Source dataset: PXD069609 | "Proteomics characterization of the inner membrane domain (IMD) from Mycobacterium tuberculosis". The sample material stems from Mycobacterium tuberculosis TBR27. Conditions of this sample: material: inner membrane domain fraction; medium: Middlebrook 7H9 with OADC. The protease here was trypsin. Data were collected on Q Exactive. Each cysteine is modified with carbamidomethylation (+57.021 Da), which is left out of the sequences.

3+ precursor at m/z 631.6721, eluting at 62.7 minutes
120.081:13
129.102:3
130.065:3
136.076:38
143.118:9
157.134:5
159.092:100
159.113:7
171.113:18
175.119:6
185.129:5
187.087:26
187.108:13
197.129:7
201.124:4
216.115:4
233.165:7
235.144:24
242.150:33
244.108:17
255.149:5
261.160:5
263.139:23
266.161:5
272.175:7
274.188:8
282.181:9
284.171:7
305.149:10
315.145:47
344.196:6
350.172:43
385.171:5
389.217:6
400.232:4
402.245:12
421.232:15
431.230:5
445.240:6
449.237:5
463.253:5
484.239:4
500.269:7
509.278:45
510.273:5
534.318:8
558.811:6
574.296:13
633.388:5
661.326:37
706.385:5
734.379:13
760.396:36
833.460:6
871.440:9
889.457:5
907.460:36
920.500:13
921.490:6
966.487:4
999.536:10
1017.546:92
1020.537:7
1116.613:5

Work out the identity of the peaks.
284.171 = y2; 421.232 = y3; 534.318 = y4; 633.388 = y5; 833.460 = y7; 920.500 = y8; 1017.546 = y9; 509.278 = y9^2; 1116.613 = y10; 558.811 = y10^2; 315.145 = b3; 129.102 = y1-H2O; 266.161 = y2-H2O; 999.536 = y9-H2O; 500.269 = y9-H2O^2; 159.113 = internal-SV-CO; 187.108 = internal-SV; 197.129 = internal-VP; 201.124 = internal-LS; 216.115 = internal-GW-CO; 235.144 = internal-VY-CO; 244.108 = internal-GW; 263.139 = internal-VY; 350.172 = internal-SVY; 385.171 = internal-PSAE; 449.237 = internal-SVYV; 463.253 = internal-LSVY; 484.239 = internal-PSAEV; 136.076 = Imm-Y; 159.092 = Imm-W; 921.490 = y8+i

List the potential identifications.
AGWLSVYVPSAEVLHHK - high, 99%